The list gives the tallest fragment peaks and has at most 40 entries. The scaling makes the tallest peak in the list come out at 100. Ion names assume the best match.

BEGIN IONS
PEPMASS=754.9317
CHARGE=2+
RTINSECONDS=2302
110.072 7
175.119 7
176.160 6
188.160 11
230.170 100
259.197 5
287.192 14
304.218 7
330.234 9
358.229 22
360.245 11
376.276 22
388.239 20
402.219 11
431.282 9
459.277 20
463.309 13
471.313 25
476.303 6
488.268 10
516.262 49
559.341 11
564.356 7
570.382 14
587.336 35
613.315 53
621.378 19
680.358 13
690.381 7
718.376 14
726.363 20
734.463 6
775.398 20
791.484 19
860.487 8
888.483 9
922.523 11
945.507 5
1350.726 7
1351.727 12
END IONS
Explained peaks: 230.170 -> tag ion, 259.197 -> a1, 287.192 -> b1, 360.245 -> a2, 376.276 -> y1, 388.239 -> b2, 431.282 -> a3, 459.277 -> b3, 463.309 -> y2, 559.341 -> a4, 564.356 -> y3, 587.336 -> b4, 621.378 -> y4, 690.381 -> a5, 718.376 -> b5, 734.463 -> y5, 775.398 -> b6, 791.484 -> y6, 860.487 -> a7, 888.483 -> b7, 922.523 -> y7, 945.507 -> b8
Suggested sequence: [TMT6plex]-GTAQMGLGTSK[TMT6plex] [99%]
Calculated monoisotopic mass: 1507.8434 Da
Precursor error: +3.6 ppm
Matched intensity: 57%
Bond coverage: 10 of 10
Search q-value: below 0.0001

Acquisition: This sample is of Mus musculus origin. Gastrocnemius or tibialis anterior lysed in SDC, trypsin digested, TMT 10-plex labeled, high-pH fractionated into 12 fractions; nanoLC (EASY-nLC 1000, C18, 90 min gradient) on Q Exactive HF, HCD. Experimental condition: material: skeletal muscle. Enzymatic digestion was performed using trypsin. Mass spectrometer used: Q Exactive HF.